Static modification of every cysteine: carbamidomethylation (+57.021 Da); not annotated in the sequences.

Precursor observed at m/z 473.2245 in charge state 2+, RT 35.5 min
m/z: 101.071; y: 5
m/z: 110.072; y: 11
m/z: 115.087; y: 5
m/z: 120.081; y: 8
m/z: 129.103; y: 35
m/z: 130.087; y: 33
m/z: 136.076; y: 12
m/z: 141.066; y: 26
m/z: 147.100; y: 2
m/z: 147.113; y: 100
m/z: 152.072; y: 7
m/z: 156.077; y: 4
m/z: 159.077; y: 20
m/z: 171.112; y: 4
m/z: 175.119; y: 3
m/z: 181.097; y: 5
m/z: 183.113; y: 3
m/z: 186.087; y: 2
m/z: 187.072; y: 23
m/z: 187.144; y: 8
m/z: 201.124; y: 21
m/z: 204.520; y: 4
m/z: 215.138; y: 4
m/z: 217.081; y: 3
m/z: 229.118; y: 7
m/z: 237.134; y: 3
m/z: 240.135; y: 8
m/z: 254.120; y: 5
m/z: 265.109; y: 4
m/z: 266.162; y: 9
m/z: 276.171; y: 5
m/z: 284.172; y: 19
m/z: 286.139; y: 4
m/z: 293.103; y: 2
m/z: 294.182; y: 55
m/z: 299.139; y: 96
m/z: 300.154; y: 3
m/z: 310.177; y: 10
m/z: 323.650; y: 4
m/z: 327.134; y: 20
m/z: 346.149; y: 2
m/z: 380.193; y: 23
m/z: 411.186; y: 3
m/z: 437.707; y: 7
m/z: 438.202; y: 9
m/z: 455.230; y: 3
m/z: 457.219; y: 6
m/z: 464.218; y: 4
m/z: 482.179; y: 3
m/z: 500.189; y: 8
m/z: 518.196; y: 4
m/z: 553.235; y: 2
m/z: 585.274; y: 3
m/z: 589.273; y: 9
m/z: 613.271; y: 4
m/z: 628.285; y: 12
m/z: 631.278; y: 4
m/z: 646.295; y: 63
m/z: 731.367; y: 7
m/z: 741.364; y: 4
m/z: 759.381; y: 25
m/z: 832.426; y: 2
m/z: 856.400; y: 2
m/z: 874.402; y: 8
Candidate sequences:
- ADLGDW[+3.9949]HK (fairly high, 90%)
Calculated monoisotopic mass: 944.4352 Da
Mass error: -0.8 ppm
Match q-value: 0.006
Protein match: Titin (TTN, Q8WZ42)
Protein's organism: Homo sapiens
Neutral mass: 944.434 Da
Peak annotations: y1 at 147.113; y2 at 284.172; y4 at 589.273; y5 at 646.295; y5^2 at 323.650; y6 at 759.381; y6^2 at 380.193; y7 at 874.402; y7^2 at 437.707; b2 at 187.072; b3 at 300.154; y1-H2O at 129.103; y1-NH3 at 130.087; y2-H2O at 266.162; y3-NH3 at 457.219; y4-H2O^2 at 286.139; y5-H2O at 628.285; y6-H2O at 741.364; y7-H2O at 856.400; a2 at 159.077; parent-H2O^2 at 464.218; LG internal at 171.112; DL-CO internal at 201.124; DL internal at 229.118; GDW[+3.9949]H internal at 500.189; imm H at 110.072

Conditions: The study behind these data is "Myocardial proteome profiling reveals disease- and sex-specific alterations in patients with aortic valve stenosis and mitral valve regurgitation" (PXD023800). Sample source (organism): Homo sapiens. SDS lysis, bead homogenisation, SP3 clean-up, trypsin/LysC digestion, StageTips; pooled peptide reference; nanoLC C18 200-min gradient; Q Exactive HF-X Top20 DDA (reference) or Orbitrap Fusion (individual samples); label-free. The proteins had been digested by trypsin. The technique used to fragment the peptides was HCD.